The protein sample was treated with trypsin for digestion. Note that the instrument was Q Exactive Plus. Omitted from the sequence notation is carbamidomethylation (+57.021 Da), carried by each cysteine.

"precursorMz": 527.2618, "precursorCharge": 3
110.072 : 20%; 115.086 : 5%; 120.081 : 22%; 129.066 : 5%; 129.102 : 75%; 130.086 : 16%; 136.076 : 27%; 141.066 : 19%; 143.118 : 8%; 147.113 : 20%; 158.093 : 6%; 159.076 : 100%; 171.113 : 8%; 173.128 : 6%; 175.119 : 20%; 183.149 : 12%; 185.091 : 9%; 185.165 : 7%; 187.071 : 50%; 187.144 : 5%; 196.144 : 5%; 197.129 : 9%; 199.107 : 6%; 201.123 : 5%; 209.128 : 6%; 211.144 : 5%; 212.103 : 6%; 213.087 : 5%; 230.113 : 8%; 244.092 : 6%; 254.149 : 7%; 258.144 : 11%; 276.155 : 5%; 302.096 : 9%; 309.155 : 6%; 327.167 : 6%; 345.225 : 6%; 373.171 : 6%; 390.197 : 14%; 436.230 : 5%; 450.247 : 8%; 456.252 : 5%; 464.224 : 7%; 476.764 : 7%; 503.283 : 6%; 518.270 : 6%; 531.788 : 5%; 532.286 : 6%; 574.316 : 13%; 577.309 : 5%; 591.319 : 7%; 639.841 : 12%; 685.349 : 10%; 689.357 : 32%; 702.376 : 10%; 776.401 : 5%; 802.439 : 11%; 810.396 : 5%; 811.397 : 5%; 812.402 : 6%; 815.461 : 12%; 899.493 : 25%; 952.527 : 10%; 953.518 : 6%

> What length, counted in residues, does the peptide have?
Residue count: 14.

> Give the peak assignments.
110.072 -> immonium H, 129.102 -> y1-H2O, 130.086 -> y1-NH3, 147.113 -> y1, 159.076 -> a2, 171.113 -> PT-CO internal, 185.091 -> DP-CO internal, 187.071 -> b2, 199.107 -> PT internal, 212.103 -> TQ-H2O internal, 213.087 -> DP internal, 230.113 -> TQ internal, 244.092 -> NE internal, 258.144 -> y2-H2O, 276.155 -> y2, 302.096 -> b3, 309.155 -> PTQ-H2O internal, 327.167 -> PTQ internal, 373.171 -> y3-NH3, 390.197 -> y3, 450.247 -> HLQA internal, 464.224 -> PTQH internal, 476.764 -> y8²⁺, 503.283 -> y4, 531.788 -> y9-H2O²⁺, 532.286 -> y9-NH3²⁺, 574.316 -> y5, 577.309 -> PTQHL internal, 591.319 -> y10²⁺, 639.841 -> y11²⁺, 685.349 -> y6-NH3, 702.376 -> y6, 815.461 -> y7, 952.527 -> y8

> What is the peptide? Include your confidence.
DADPTQHLQALNEK
ID confidence: 0.99

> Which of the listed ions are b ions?
b2 and b3.

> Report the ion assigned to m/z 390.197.
The signal at m/z 390.197 is annotated y3: the last 3 residues (NEK), charge 1+.

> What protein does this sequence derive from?
Uncharacterized protein (PHATRDRAFT_38124, B7G505), residues 226 to 239.